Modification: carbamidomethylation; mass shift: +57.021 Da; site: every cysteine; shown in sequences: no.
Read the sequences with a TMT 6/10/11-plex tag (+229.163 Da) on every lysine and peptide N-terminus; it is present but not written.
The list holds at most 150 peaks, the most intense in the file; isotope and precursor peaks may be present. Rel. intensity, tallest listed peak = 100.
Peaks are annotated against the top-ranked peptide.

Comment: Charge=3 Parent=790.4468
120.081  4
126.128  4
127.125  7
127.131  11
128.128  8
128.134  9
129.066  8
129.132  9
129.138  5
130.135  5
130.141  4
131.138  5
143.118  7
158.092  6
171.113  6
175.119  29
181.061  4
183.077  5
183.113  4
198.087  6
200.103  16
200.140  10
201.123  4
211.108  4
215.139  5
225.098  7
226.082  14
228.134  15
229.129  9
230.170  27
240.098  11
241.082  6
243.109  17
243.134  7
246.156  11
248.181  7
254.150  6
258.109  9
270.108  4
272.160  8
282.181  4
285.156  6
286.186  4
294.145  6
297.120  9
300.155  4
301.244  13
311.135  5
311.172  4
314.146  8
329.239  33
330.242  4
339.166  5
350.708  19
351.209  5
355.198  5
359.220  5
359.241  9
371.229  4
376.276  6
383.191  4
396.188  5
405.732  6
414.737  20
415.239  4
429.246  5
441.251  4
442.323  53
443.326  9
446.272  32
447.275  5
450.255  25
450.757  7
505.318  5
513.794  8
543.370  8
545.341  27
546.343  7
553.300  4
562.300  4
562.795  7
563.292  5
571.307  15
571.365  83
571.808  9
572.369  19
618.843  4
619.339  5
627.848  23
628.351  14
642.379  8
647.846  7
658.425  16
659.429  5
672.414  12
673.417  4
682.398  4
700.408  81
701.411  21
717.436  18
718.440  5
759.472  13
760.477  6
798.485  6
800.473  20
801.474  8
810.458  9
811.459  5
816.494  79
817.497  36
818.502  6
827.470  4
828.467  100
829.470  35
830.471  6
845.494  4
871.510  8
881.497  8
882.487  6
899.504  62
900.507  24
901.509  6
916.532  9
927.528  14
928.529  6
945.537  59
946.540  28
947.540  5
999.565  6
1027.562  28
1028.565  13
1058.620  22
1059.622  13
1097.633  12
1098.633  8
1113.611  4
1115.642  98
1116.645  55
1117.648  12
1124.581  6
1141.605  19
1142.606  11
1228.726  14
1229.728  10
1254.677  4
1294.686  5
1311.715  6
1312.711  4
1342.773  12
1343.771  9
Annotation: y1 (175.119) | y2 (246.156) | y3 (359.241) | y4 (446.272) | y5 (545.341) | y6 (658.425) | y7 (759.472) | y8 (816.494) | y9 (945.537) | y10 (1058.620) | y11 (1115.642) | y12 (1228.726) | y13 (1342.773) | b1 (329.239) | b2 (442.323) | b3 (571.365) | b4 (700.408) | b5 (828.467) | b6 (899.504) | b7 (1027.562) | b8 (1141.605) | b10 (1311.715) | y1-NH3 (158.092) | y2-NH3 (229.129) | y4-NH3 (429.246) | y8-H2O (798.485) | y9-H2O (927.528) | y11-H2O (1097.633) | b4-H2O (682.398) | b5-H2O (810.458) | b6-H2O (881.497) | b8-NH3 (1124.581) | b10-NH3 (1294.686) | a1 (301.244) | a3 (543.370) | a4 (672.414) | a5 (800.473) | a6 (871.510) | a7 (999.565) | a8 (1113.611) | int(LG-CO) (143.118) | int(LG) (171.113) | int(SL-H2O) (183.113) | int(QA) (200.103) | int(NL-CO) (200.140) | int(SL) (201.123) | int(TL) (215.139) | int(NL) (228.134) | int(EQ-H2O) (240.098) | int(QN) (243.109) | int(LE) (243.134) | int(GTL-H2O) (254.150) | int(EQ) (258.109) | int(GTL) (272.160) | int(NLG) (285.156) | int(GLE) (300.155) | int(AQN) (314.146) | int(GTLV) (371.229) | cleaved tag (230.170) | tag reporter (126.128) | tag reporter (127.125) | tag reporter (127.131) | tag reporter (128.128) | tag reporter (128.134) | tag reporter (129.132) | tag reporter (129.138) | tag reporter (130.135) | tag reporter (130.141) | tag reporter (131.138) | b1 M+1 (330.242) | b2 M+1 (443.326) | y4 M+1 (447.275) | y5 M+1 (546.343) | b3 M+1 (572.369) | y6 M+1 (659.429) | a4 M+1 (673.417) | b4 M+1 (701.411) | y7 M+1 (760.477) | a5 M+1 (801.474) | b5-H2O M+1 (811.459) | y8 M+1 (817.497) | y8 M+2 (818.502) | b5 M+1 (829.470) | b5 M+2 (830.471) | b6 M+1 (900.507) | b6 M+2 (901.509) | y9-H2O M+1 (928.529) | y9 M+1 (946.540) | y9 M+2 (947.540) | b7 M+1 (1028.565) | y10 M+1 (1059.622) | y11-H2O M+1 (1098.633) | y11 M+1 (1116.645) | y11 M+2 (1117.648) | b8 M+1 (1142.606) | y12 M+1 (1229.728) | b10 M+1 (1312.711) | y13 M+1 (1343.771)
ID: VLEEQAQNLGLEGTLVSLAR (99%)
Formula: C100[13C]4H178N27[15N]O34
Intensity explained: 81%
Cleavages seen: 19 of 19
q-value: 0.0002
Organism: Homo sapiens
Precursor neutral mass: 2368.319 Da
Residues the ladder does not order: none

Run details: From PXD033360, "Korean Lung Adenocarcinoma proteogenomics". Derived from Homo sapiens. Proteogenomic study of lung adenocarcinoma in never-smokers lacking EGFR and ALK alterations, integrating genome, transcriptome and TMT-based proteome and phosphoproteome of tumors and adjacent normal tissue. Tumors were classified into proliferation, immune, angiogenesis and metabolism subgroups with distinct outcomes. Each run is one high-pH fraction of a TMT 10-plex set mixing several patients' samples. Sample details: material: lung tissue; clinical group: never-smoker lung adenocarcinoma without EGFR or ALK alteration; extract: tryptic peptides, high-pH reversed-phase fraction, global proteome; fraction: 17. The peptides result from digestion with trypsin. Acquisition details: instrument Q Exactive, fragmentation HCD.